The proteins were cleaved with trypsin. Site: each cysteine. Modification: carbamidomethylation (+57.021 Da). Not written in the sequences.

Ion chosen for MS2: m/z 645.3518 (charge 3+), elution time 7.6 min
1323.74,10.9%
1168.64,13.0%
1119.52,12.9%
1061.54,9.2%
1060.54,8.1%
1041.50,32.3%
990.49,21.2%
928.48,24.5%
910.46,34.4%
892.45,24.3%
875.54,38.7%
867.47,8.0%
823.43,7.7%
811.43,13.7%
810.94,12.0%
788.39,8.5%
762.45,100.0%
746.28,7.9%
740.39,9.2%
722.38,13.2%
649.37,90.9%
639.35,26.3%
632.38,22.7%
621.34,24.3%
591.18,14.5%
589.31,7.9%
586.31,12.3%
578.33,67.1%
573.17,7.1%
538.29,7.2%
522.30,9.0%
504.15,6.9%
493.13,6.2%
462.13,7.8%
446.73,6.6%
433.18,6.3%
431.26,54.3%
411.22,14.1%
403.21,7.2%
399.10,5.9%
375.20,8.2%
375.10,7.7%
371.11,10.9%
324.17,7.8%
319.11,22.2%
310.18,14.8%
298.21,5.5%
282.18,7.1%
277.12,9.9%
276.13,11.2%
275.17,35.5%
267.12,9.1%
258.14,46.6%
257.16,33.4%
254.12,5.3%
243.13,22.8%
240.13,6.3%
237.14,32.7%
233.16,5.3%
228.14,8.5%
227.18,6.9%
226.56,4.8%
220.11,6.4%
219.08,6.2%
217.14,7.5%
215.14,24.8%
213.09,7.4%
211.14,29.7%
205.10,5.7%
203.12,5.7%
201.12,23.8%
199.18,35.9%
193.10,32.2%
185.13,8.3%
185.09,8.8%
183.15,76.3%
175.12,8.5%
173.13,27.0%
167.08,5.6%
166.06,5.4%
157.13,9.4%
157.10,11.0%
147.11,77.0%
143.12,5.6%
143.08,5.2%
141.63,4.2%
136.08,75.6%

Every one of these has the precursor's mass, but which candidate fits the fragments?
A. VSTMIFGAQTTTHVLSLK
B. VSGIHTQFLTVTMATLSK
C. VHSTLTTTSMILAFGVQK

C.

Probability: 99%
Ion assignments: 147.11 is y1, 157.10 is internal GV, 157.13 is internal LA-CO, 185.13 is internal LA, 199.18 is internal IL-CO, 205.10 is internal FG, 215.14 is internal TL, 219.08 is internal SM, 227.18 is internal IL, 228.14 is internal VQ, 237.14 is b2, 257.16 is y2-H2O, 258.14 is y2-NH3, 275.17 is y2, 276.13 is internal AFG, 298.21 is internal ILA, 324.17 is b3, 375.20 is internal AFGV, 431.26 is y4, 538.29 is b5, 578.33 is y5, 621.34 is b6-H2O, 639.35 is b6, 649.37 is y6, 722.38 is b7-H2O, 740.39 is b7, 762.45 is y7, 823.43 is b8-H2O, 875.54 is y8, 910.46 is b9-H2O, 928.48 is b9, 1041.50 is b10-H2O